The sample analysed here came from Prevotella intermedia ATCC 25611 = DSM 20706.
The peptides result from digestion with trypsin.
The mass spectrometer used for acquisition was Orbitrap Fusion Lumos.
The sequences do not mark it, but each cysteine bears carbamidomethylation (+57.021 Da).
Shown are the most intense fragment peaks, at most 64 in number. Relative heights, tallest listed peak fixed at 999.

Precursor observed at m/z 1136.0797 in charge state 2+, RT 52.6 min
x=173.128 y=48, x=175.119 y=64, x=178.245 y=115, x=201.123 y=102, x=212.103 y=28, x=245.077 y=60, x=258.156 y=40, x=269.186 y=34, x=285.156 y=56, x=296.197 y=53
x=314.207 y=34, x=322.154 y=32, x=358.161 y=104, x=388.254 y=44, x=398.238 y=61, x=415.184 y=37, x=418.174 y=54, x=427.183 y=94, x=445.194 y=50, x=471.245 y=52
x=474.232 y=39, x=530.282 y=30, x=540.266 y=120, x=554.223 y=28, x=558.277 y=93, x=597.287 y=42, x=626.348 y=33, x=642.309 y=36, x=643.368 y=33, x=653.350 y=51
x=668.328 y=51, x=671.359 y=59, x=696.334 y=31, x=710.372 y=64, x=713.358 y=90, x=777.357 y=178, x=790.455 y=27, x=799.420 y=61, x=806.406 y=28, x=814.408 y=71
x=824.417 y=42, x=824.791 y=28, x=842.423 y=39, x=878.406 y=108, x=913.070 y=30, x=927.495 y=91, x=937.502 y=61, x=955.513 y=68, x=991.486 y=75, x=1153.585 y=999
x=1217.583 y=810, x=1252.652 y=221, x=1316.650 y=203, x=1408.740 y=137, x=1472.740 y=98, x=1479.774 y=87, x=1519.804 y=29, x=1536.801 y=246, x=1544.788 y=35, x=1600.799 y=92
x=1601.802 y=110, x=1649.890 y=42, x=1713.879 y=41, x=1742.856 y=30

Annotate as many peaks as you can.
175.12 y1 +R, 322.15 y2 +M[+15.9949], 777.36 y6, 878.41 y7 +T, 991.49 y8 +I, 1217.58 y10 +PE, 1316.65 y11 +V, 1472.74 y12 +K[+27.9949], 1600.80 y14 +GA, 1713.88 y15 +L, 201.12 b2 +SL, 314.21 b3 +I, 558.28 b5 +DE, 671.36 b6 +L, 799.42 b8 +GA, 955.51 b9 +K[+27.9949], 258.16 y2-CH4SO, 713.36 y6-CH4SO, 814.41 y7-CH4SO, 927.50 y8-CH4SO, 1153.59 y10-CH4SO, 1252.65 y11-CH4SO, 1408.74 y12-CH4SO, 1479.77 y13-CH4SO, 1536.80 y14-CH4SO, 1649.89 y15-CH4SO, 296.20 b3-H2O, 540.27 b5-H2O, 653.35 b6-H2O, 710.37 b7-H2O, 937.50 b9-H2O, 173.13 a2, 530.28 a5, 643.37 a6, 245.08 internal DE, 285.16 internal GAK[+27.9949], 358.16 internal IDE, 398.24 internal LGAK[+27.9949], 415.18 internal DELG, 471.25 internal LIDE, 1601.80 y14 isotope

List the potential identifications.
- SLIDELGAK[+27.9949]VPEITPTQEM[+15.9949]R	high, 90%

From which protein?
Aminopeptidase (CTM50_04855, A0A1P8JLC5), residues 305 to 324 (other genes whose proteins hold it: 4).

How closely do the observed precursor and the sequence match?
Calculated m/z: 1136.0805; error: -0.7 ppm.